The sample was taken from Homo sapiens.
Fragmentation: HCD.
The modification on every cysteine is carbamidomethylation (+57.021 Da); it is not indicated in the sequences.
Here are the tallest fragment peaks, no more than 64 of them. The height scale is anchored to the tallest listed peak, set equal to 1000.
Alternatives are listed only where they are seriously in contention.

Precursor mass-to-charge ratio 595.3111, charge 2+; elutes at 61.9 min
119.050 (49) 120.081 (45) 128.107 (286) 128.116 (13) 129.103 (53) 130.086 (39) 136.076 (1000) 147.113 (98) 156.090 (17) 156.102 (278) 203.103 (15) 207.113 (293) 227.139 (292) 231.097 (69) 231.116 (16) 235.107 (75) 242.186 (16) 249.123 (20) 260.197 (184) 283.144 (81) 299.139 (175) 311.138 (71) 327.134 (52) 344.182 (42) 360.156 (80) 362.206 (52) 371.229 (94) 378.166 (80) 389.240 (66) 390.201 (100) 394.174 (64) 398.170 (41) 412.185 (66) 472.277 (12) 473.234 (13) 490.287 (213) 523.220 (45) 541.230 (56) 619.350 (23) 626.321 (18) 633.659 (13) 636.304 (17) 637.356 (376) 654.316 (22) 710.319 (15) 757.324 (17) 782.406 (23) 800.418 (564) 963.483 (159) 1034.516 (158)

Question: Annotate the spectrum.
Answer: 147.113 [y1 +K] | 260.197 [y2 +L] | 389.240 [y3 +E] | 490.287 [y4 +T] | 637.356 [y5 +F] | 800.418 [y6 +Y] | 963.483 [y7 +Y] | 1034.516 [y8 +A] | 156.102 [b1 +(ac)-L] | 227.139 [b2 +A] | 390.201 [b3 +Y] | 129.103 [y1-H2O] | 130.086 [y1-NH3] | 242.186 [y2-H2O] | 371.229 [y3-H2O] | 472.277 [y4-H2O] | 619.350 [y5-H2O] | 782.406 [y6-H2O] | 128.107 [a1] | 362.206 [a3] | 203.103 [TE-CO internal] | 207.113 [AY-CO internal] | 231.097 [TE internal] | 235.107 [AY internal] | 249.123 [FT internal] | 283.144 [YF-CO internal] | 299.139 [YY-CO internal] | 311.138 [YF internal] | 327.134 [YY internal] | 344.182 [TEL internal] | 360.156 [FTE-H2O internal] | 378.166 [FTE internal] | 394.174 [YFT-H2O internal] | 398.170 [AYY internal] | 412.185 [YFT internal] | 541.230 [YFTE internal] | 120.081 [imm. F] | 136.076 [imm. Y]

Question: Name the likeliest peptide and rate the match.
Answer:
#1 (ac)-LAYYFTELK 0.99

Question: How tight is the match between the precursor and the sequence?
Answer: The deviation from the calculated m/z of 595.3106 is +0.8 ppm.

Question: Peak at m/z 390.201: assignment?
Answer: The peak at m/z 390.201 comes from b3, that is, the first 3 residues (LAY), charge 1+.